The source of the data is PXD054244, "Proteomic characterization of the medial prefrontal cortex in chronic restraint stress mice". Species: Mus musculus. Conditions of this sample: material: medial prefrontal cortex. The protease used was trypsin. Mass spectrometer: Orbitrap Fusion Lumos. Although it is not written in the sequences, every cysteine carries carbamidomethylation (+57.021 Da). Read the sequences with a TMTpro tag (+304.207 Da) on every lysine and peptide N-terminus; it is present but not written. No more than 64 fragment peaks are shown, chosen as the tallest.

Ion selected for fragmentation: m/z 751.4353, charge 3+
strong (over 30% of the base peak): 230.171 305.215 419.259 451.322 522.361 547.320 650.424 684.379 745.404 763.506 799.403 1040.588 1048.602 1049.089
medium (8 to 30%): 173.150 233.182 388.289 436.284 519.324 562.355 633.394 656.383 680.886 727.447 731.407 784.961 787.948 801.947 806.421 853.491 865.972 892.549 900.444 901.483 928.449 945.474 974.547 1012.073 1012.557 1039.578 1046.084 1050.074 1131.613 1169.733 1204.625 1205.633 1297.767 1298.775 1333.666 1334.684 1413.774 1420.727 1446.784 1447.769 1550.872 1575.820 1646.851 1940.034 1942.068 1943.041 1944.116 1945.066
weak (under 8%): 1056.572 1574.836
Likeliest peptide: NQHDEKELQAK
Probability correct: 99%
Runners-up: none found
Mods: only the fixed ones | Elemental formula: C79[13C]21H165N21[15N]6O30 | Calculated mass: 2251.2742 Da | Matched intensity: 49% | Bonds covered: 10 of 10 | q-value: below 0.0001 | Protein: Microtubule-associated protein 2 (Map2, P20357) | Protein positions: 611-621
Assignments:
451.322 y1
522.361 y2
650.424 y3
763.506 y4
892.549 y5
727.447 y7 2+
784.961 y8 2+
853.491 y9 2+
419.259 b1
547.320 b2
684.379 b3
799.403 b4
928.449 b5
680.886 b6 2+
745.404 b7 2+
801.947 b8 2+
865.972 b9 2+
901.483 b10 2+
633.394 y3-NH3
519.324 a2
656.383 a3
562.355 internal-EK
806.421 internal-DEKE
305.215 cleaved tag